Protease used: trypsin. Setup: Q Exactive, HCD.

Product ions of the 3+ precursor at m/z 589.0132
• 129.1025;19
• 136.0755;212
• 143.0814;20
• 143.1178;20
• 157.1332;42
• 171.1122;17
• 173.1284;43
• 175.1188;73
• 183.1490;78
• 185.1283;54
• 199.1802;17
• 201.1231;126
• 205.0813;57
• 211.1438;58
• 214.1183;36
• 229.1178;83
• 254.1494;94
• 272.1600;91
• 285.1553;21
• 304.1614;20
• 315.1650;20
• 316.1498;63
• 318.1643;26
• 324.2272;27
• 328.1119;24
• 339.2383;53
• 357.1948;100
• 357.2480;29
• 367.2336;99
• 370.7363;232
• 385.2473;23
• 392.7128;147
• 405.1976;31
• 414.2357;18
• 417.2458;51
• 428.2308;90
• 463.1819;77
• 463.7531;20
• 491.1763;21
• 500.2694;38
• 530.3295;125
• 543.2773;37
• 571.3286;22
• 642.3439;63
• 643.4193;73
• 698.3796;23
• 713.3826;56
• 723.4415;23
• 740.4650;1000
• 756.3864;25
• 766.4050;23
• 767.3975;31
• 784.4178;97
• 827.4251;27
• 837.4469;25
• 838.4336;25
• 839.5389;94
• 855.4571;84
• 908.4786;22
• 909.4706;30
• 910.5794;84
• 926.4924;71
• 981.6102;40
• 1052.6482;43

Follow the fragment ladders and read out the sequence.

Taking the precursor at m/z 589.0132 with its charge of 3+, we get a neutral mass of 1764.018 Da.

y ions: C-terminus first, starting mass water plus a proton (19.018):
y1 175.1188: +156.1010 = R
y2 304.1614: +129.0426 = E
y3 417.2458: +113.0844 = L/I
y4 530.3295: +113.0837 = L/I
y5 643.4193: +113.0898 = L/I
y6 740.4650: +97.0457 = P
y7 839.5389: +99.0739 = V
y8 910.5794: +71.0405 = A
y9 981.6102: +71.0308 = A
y10 1052.6482: +71.0380 = A
Remaining mass between the last y ion and MH+: 712.38 = a stretch of undetermined residues

b ladder from the N-terminus, baseline proton = 1.007:
b2 229.1178: +228.1105 = a gap consistent with D + L/I, or E + V, or M + P
b3 316.1498: +87.0320 = S
b5 543.2773: +227.1275 = a gap consistent with A + R, or L/I + N, or Q + V
b6 642.3439: +99.0666 = V
b7 713.3826: +71.0387 = A
b8 784.4178: +71.0352 = A
b9 855.4571: +71.0393 = A
b10 926.4924: +71.0353 = A

Sequence with mass gaps: {228.1105}S{227.1275}VAAAAVPLLLER. Leu and Ile weigh the same, so both are written L.

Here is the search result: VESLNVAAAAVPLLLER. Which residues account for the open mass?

228.1105 = VE (calculated 228.111)
227.1275 = LN (calculated 227.127)
Its calculated mass is 1764.015 Da, and the precursor gives 1764.018.

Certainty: 0.99
Fragment matches: 143.08 is internal AA | 143.12 is internal VA-CO | 171.11 is internal VA | 175.12 is y1 | 183.15 is internal PL-CO | 201.12 is a2 | 211.14 is internal PL | 214.12 is internal NV | 229.12 is b2 | 285.16 is internal NVA | 304.16 is y2 | 315.17 is internal SLN | 316.15 is b3 | 324.23 is internal PLL | 370.74 is y6^2 | 414.24 is internal SLNV | 417.25 is y3 | 530.33 is y4 | 543.28 is b5 | 642.34 is b6 | 643.42 is y5 | 713.38 is b7 | 723.44 is y6-NH3 | 740.47 is y6 | 766.41 is b8-H2O | 767.40 is b8-NH3 | 784.42 is b8 | 837.45 is b9-H2O | 838.43 is b9-NH3 | 839.54 is y7 | 855.46 is b9 | 908.48 is b10-H2O | 909.47 is b10-NH3 | 910.58 is y8 | 926.49 is b10 | 981.61 is y9 | 1052.65 is y10